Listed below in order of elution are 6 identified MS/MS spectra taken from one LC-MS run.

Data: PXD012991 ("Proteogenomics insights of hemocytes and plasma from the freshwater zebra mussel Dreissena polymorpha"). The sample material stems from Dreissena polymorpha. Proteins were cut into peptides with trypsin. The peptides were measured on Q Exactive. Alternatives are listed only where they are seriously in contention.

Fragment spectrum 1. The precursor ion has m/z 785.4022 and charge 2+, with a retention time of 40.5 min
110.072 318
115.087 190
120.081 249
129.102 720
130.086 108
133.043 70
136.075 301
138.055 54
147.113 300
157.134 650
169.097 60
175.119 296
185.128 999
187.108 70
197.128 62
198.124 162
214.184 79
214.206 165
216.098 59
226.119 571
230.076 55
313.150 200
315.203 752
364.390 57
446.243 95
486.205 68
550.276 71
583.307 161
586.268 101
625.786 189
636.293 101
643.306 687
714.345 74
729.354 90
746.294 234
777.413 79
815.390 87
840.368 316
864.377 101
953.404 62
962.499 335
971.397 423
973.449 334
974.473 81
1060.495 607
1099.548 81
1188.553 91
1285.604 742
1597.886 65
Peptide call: ALVPQSSATMHMPAK via the M+1 peak (0.99)
Mods: none; Chemical formula: C67H113N19O20S2; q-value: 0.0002
Peak annotations: 147.113 -> y1+ | 315.203 -> y3+ | 446.243 -> y4+ | 583.307 -> y5+ | 714.345 -> y6+ | 815.390 -> y7+ | 1060.495 -> y10+ | 1188.553 -> y11+ | 1285.604 -> y12+ | 643.306 -> y12++ | 185.128 -> b2+ | 129.102 -> y1-H2O+ | 130.086 -> y1-NH3+ | 586.268 -> y11-NH3++ | 157.134 -> a2+ | 169.097 -> PA internal | 197.128 -> VP internal | 198.124 -> PQ-CO internal | 216.098 -> QS internal | 226.119 -> PQ internal | 313.150 -> PQS internal | 110.072 -> Imm-H

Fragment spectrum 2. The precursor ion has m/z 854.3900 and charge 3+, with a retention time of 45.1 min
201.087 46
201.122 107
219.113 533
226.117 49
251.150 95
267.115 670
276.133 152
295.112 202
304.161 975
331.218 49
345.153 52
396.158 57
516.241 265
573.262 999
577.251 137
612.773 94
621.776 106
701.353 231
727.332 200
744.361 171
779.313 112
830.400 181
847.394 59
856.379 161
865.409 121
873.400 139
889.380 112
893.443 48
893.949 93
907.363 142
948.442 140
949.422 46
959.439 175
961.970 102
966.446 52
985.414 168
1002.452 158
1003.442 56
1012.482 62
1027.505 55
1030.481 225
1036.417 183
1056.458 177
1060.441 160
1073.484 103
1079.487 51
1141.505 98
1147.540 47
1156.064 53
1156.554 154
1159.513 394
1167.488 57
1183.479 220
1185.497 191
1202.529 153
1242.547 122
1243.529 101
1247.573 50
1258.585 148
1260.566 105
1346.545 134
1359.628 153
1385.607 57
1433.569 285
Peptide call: YMTSDKYGNVTVEAEEK[Carbamyl]GPDER (0.90)
Mods: carbamylation on K17; Chemical formula: C107H165N29O42S; Error: +3.7 ppm; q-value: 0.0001
Peak annotations: 304.161 -> y2+ | 516.241 -> y4+ | 573.262 -> y5+ | 744.361 -> y6+ | 873.400 -> y7+ | 1002.452 -> y8+ | 1073.484 -> y9+ | 1202.529 -> y10+ | 295.112 -> b2+ | 396.158 -> b3+ | 889.380 -> b7+ | 1060.441 -> b9+ | 1159.513 -> b10+ | 1260.566 -> b11+ | 1359.628 -> b12+ | 727.332 -> y6-NH3+ | 856.379 -> y7-NH3+ | 985.414 -> y8-NH3+ | 1056.458 -> y9-NH3+ | 1185.497 -> y10-NH3+ | 1385.607 -> y12-NH3+ | 1141.505 -> b10-H2O+ | 1242.547 -> b11-H2O+ | 1243.529 -> b11-NH3+ | 621.776 -> b11-H2O++ | 267.115 -> a2+ | 201.087 -> EA internal | 201.122 -> VT internal

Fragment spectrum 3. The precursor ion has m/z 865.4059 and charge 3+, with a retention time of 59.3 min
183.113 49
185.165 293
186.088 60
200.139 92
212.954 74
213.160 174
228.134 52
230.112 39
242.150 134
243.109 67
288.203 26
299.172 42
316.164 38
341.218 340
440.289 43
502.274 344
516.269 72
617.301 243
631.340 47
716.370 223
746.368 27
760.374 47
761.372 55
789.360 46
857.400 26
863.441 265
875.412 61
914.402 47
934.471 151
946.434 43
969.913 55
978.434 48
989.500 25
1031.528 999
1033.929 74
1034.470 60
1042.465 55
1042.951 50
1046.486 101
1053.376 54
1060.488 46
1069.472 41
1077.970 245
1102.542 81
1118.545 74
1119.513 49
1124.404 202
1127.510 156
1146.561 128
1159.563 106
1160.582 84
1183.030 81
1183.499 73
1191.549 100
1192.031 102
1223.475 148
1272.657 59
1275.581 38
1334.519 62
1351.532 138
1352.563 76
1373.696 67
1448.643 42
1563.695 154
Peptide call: VLQVAQQEAENSEDPAFVDNVNR and a sodium ion in place of a proton (+21.982 Da), position not fixed by the fragments (0.90)
Peak annotations: 502.274 -> y4+ | 617.301 -> y5+ | 716.370 -> y6+ | 863.441 -> y7+ | 934.471 -> y8+ | 1031.528 -> y9+ | 516.269 -> y9++ | 1146.561 -> y10+ | 1275.581 -> y11+ | 914.402 -> y16++ | 978.434 -> y17++ | 1042.465 -> y18++ | 1077.970 -> y19++ | 1127.510 -> y20++ | 1191.549 -> y21++ | 213.160 -> b2+ | 341.218 -> b3+ | 440.289 -> b4+ | 989.500 -> b9+ | 1118.545 -> b10+ | 1448.643 -> b13+ | 1563.695 -> b14+ | 969.913 -> y17-NH3++ | 1033.929 -> y18-NH3++ | 1069.472 -> y19-NH3++ | 1183.030 -> y21-NH3++ | 185.165 -> a2+ | 200.139 -> QV-CO internal | 228.134 -> QV internal | 242.150 -> LQ internal | 299.172 -> QVA internal | 316.164 -> PAF internal

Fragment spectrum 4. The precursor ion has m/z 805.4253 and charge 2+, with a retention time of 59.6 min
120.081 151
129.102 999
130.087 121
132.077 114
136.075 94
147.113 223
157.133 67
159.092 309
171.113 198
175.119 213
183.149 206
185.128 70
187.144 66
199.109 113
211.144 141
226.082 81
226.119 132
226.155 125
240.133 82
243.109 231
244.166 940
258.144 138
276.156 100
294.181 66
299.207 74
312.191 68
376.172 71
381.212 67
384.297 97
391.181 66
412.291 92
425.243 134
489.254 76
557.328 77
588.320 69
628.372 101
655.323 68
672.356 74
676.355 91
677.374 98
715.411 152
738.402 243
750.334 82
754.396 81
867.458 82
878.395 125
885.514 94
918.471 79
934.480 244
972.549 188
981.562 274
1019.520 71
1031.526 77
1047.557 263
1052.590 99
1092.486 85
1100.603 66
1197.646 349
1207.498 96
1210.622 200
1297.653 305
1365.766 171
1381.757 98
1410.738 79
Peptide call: TPISYLQELC[Carbamidomethyl]TKR via the M+1 peak (0.99)
Mods: carbamidomethylation on C10; Chemical formula: C70H117N19O22S; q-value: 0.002
Peak annotations: 175.119 -> y1+ | 677.374 -> y5+ | 934.480 -> y7+ | 1047.557 -> y8+ | 1210.622 -> y9+ | 1297.653 -> y10+ | 1410.738 -> y11+ | 754.396 -> y12++ | 199.109 -> b2+ | 312.191 -> b3+ | 294.181 -> b3-H2O+ | 381.212 -> b4-H2O+ | 171.113 -> a2+ | 136.075 -> Imm-Y

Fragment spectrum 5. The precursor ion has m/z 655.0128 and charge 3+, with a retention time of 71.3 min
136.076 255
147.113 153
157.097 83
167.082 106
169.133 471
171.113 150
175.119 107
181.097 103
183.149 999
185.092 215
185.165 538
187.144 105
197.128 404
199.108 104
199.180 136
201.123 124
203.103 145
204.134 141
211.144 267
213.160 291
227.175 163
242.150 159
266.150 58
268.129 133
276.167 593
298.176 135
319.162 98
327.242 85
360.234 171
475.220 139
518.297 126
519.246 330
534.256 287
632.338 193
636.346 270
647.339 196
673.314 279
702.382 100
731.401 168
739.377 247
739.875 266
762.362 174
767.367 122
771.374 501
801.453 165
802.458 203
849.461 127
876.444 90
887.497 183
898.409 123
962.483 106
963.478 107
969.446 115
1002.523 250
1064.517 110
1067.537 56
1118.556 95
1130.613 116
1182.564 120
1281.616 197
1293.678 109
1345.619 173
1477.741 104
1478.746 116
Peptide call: KLEFPSVPTSLDLSQDGK via the M+2 peak (0.90)
Mods: none; Chemical formula: C87H141N21O30; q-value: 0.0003
Peak annotations: 147.113 -> y1+ | 204.134 -> y2+ | 319.162 -> y3+ | 534.256 -> y5+ | 647.339 -> y6+ | 762.362 -> y7+ | 962.483 -> y9+ | 518.297 -> b4+ | 702.382 -> b6+ | 801.453 -> b7+ | 802.458 -> b7+ iso1 | 963.478 -> y9+ iso1

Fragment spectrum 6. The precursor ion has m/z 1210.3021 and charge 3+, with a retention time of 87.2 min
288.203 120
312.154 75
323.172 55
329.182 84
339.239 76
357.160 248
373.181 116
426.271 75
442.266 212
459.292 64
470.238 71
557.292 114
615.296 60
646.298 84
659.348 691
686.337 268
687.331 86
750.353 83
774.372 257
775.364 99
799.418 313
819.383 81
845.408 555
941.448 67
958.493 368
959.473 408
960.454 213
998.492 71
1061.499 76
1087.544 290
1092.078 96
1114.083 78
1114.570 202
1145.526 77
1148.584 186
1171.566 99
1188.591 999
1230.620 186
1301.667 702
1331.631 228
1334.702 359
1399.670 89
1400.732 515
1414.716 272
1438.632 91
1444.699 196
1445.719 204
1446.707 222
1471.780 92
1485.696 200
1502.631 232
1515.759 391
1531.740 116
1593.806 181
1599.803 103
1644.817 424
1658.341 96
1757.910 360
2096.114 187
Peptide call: LAEEDEIC[Carbamidomethyl]PFEISPIKIKDVITEIADNQEIR via the M+1 peak (0.90)
Mods: carbamidomethylation on C8; Chemical formula: C159H259N39O55S; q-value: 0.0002
Peak annotations: 288.203 -> y2+ | 659.348 -> y5+ | 774.372 -> y6+ | 845.408 -> y7+ | 958.493 -> y8+ | 1087.544 -> y9+ | 1188.591 -> y10+ | 1301.667 -> y11+ | 1400.732 -> y12+ | 1515.759 -> y13+ | 1148.584 -> y29+++ | 1757.910 -> y30++ | 1114.570 -> b19++ | 1171.566 -> y10-NH3+ | 339.239 -> PIK internal | 426.271 -> SPIK internal